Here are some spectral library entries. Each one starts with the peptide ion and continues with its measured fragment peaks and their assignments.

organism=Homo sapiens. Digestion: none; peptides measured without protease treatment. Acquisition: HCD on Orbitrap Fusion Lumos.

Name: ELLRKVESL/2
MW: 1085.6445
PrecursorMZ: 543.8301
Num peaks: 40
129.10 15
132.10 19 y1
136.08 7
173.13 7
197.13 7
201.12 9 y2-18
215.14 34 a2
217.08 6 int. ES
219.13 42 y2
243.13 11 b2
330.17 8 y3-18
352.23 7
361.24 12 b6-18^2+
411.76 9
425.76 15 b7-18^2+
434.77 17 b7^2+
455.28 7
460.27 10
469.28 19 b8-18^2+
478.28 29 b8^2+
479.31 13 y8^2+
487.29 51
494.31 9 b4-18
511.82 7
512.32 11 b4
520.83 17
525.82 11
534.83 100 precursor-18^2+
640.41 16 b5
711.49 9 a6
713.43 12 y6-18
721.47 11 b6-18
731.44 10 y6
739.48 30 b6
826.52 8 y7-18
844.53 29 y7
850.52 10 b7-18
868.53 49 b7
955.56 7 b8
973.57 10
Est. probability: 0.99

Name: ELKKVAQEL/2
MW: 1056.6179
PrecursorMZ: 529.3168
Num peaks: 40
129.10 14
132.10 8 y1
197.13 8
200.10 5 int. AQ
215.14 16 a2
225.12 3 b2-18
243.13 26 b2
261.14 5 y2
329.15 3 int. AQE
371.19 4 y3-18
381.73 4
408.25 6 y7^2+
432.25 4
440.77 10
446.25 7
454.76 14 b8-18^2+
463.77 12 b8^2+
464.80 8 y8^2+
472.77 3
481.31 4 b4-18
488.80 3
497.31 4
511.31 7
511.80 17
520.31 100 precursor-18^2+
580.38 7 b5-18
592.35 4
598.39 3 b5
651.42 7 b6-18
669.44 3
684.40 6
687.40 11 y6
691.42 6
762.45 4
779.48 10 b7-18
797.49 8 b7
815.50 17 y7
820.46 3
908.52 5 b8-18
926.53 4 b8
Est. probability: 0.99

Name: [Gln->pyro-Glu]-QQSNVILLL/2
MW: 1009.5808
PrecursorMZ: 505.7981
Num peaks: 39
117.51 5
122.52 7
127.18 7
132.10 28 y1
133.06 8
146.34 7
149.04 29
151.53 7
153.46 7
162.63 9
165.23 8
167.06 20
178.12 7
178.22 18
182.26 9
219.10 12
227.18 13 y2-18
240.10 18 b2
245.19 14 y2
266.02 9
281.05 12
283.05 15
299.06 44
301.06 49
315.82 9
336.73 8
344.97 10
361.03 16
363.69 10
400.99 11
416.04 11
417.04 34
419.00 14
441.17 13 b4
459.81 10
540.24 100 b5
550.18 10
653.32 31 b6
910.26 10
Est. probability: 0.99

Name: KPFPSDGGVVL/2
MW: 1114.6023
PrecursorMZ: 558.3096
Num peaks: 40
120.08 3 Imm-F
129.10 6
132.10 12 y1
136.08 4
165.05 4
182.08 8
226.16 2 b2
227.18 2
231.17 22 y2
295.17 10
338.12 2
341.21 5
355.20 6
373.22 4 b3
397.75 2
411.75 3
429.23 4
443.23 4 b9^2+
466.29 3
478.27 1
484.19 3
492.76 3 b10^2+
513.23 3 int. PSDGGV
610.33 9
681.41 4
709.40 44
757.35 3
786.38 26 b8
794.49 13
795.48 5
822.48 61
857.45 8 a9
867.44 4 b9-18
876.52 3
885.45 100 b9
907.57 5
935.57 13
956.52 3 a10
984.52 25 b10
989.60 1
Est. probability: 0.99